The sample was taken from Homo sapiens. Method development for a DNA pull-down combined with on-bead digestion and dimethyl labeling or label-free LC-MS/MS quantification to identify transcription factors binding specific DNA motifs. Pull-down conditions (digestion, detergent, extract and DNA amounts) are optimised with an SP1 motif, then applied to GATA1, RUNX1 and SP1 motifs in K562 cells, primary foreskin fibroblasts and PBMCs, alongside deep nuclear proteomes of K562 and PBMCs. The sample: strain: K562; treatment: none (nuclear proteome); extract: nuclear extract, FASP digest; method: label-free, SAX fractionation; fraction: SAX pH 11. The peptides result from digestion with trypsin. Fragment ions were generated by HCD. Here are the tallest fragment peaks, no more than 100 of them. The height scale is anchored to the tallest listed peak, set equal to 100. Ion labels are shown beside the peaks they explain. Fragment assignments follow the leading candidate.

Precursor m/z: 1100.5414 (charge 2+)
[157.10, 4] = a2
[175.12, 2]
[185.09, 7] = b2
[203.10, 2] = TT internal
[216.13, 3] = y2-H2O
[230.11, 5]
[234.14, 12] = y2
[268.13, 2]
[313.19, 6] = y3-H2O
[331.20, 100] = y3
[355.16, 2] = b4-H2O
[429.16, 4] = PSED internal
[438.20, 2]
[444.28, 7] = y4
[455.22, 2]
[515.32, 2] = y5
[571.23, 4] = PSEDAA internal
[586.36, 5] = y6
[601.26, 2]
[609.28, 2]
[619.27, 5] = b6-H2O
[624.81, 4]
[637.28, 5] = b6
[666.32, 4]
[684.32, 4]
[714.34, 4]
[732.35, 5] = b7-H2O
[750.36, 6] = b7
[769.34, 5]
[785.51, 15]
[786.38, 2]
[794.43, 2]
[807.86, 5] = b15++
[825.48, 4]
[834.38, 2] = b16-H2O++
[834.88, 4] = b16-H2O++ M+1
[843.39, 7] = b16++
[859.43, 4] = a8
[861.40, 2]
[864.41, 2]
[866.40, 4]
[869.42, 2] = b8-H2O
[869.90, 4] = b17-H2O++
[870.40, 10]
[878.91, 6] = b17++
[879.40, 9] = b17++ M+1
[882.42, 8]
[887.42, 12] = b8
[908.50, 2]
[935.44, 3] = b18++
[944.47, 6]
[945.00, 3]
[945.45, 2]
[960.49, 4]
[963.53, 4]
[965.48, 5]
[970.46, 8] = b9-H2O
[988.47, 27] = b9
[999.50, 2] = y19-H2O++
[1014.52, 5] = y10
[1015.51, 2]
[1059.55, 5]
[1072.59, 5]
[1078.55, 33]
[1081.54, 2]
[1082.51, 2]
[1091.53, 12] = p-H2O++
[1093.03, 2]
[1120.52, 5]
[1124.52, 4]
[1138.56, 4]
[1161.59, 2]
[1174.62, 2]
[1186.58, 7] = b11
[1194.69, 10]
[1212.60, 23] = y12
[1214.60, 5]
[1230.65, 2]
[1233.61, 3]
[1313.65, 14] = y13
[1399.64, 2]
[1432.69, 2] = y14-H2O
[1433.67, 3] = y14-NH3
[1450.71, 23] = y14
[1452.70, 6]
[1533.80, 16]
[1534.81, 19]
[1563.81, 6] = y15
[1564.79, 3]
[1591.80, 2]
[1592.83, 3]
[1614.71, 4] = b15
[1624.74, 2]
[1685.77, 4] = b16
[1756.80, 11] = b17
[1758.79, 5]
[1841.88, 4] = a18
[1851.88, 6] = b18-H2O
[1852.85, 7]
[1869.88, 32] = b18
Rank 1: SPSTTYLHTPTPSEDAAIPSK (prob. 99%)
Mods: none | Mass error: -0.6 ppm | Matched intensity: 62% | Backbone bonds with an ion: 11 of 20 | Source protein: Chromatin assembly factor 1 subunit A (CHAF1A, Q13111) | Location: 775-795 | Taxon: Homo sapiens | Order not fixed by the main ion series: S1-P2, S3-Y6, P10-T11, P12-D15, S20-K21